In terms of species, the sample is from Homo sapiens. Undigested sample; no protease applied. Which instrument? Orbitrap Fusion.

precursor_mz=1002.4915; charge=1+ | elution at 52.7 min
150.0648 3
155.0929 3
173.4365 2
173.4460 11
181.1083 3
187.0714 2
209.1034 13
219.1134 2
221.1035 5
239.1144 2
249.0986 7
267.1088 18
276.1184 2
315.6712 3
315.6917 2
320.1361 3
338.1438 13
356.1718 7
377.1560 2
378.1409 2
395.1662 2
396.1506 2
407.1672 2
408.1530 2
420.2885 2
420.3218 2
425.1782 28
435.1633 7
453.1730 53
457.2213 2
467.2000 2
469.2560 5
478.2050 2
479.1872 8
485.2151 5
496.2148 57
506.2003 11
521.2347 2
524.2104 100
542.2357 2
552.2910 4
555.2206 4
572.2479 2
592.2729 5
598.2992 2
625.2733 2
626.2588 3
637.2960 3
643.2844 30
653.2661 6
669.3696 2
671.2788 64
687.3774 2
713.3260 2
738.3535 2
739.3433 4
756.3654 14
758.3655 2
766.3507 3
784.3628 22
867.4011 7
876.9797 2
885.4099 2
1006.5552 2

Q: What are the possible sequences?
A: GEEHAFLTV, very strong

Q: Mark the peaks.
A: 687.3774: y6+; 187.0714: b2+; 453.1730: b4+; 524.2104: b5+; 671.2788: b6+; 784.3628: b7+; 885.4099: b8+; 669.3696: y6-H2O+; 435.1633: b4-H2O+; 506.2003: b5-H2O+; 653.2661: b6-H2O+; 766.3507: b7-H2O+; 867.4011: b8-H2O+; 425.1782: a4+; 496.2148: a5+; 643.2844: a6+; 756.3654: a7+; 181.1083: internal HA-CO; 209.1034: internal HA; 219.1134: internal AF; 239.1144: internal EH-CO; 249.0986: internal EH-H2O; 267.1088: internal EH; 320.1361: internal EHA-H2O; 338.1438: internal EHA; 356.1718: internal HAF; 378.1409: internal EEH-H2O; 396.1506: internal EEH; 469.2560: internal HAFL; 485.2151: internal EHAF

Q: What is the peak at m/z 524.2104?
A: Ion b5+ is the peak at m/z 524.2104: the first 5 residues (GEEHA), charge 1+.

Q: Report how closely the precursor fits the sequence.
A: The error is +2.4 ppm relative to the theoretical m/z of 1002.4891.